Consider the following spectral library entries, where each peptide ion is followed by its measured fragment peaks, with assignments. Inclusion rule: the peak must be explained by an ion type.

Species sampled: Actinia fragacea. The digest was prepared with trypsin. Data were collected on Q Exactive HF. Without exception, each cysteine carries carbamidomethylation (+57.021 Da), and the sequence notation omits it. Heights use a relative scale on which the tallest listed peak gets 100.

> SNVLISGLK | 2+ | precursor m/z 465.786
129.102 29 y1-18
130.086 12 y1-17
147.112 25 y1
174.087 9 a2
185.055 17 b2-17
202.081 100 b2
258.144 11 internal-ISG
260.196 7 y2
284.122 9 b3-17
301.149 19 b3
317.217 12 y3
371.227 7 internal-LISG
404.248 41 y4
517.332 59 y5
630.415 60 y6
729.483 33 y7
Chance of being right: 99%

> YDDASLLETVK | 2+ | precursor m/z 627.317
102.055 2 immonium E
129.102 5 y1-18
130.086 4 y1-17
136.075 100 immonium Y
147.112 7 y1
159.076 2 internal-AS
173.128 2 internal-SL-28
187.070 2 internal-DA
201.122 3 internal-SL
227.174 2 internal-LL
231.060 2 internal-DD
243.133 2 internal-LE
246.180 3 y2
251.101 22 a2
274.102 3 internal-DAS
279.096 19 b2
302.096 3 internal-DDA
314.206 2 internal-SLL
326.169 2 internal-LET-18
344.180 2 internal-LET
347.227 11 y3
387.185 2 internal-DASL
394.122 21 b3
443.248 2 internal-SLLE
458.259 3 y4-18
476.269 9 y4
589.352 14 y5
702.434 11 y6
789.466 22 y7
860.503 12 y8
957.524 2 y9-18
975.530 27 y9
1072.544 3 y10-18
1090.556 21 y10
Chance of being right: 99%

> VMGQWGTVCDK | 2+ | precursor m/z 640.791
101.071 33 immonium Q
104.053 14 immonium M
129.102 34 y1-18
130.086 10 y1-17
133.042 23 immonium C(cam)
147.112 31 y1
203.120 100 a2
231.115 48 b2
288.136 9 b3
317.127 12 internal-MGQ
416.193 9 b4
422.168 51 y3
424.680 11 y7-17^2+
488.218 9 y8-18^2+
521.235 13 y4
622.280 13 y5
679.305 66 y6
865.382 59 y7
1050.464 58 y9
Chance of being right: 99%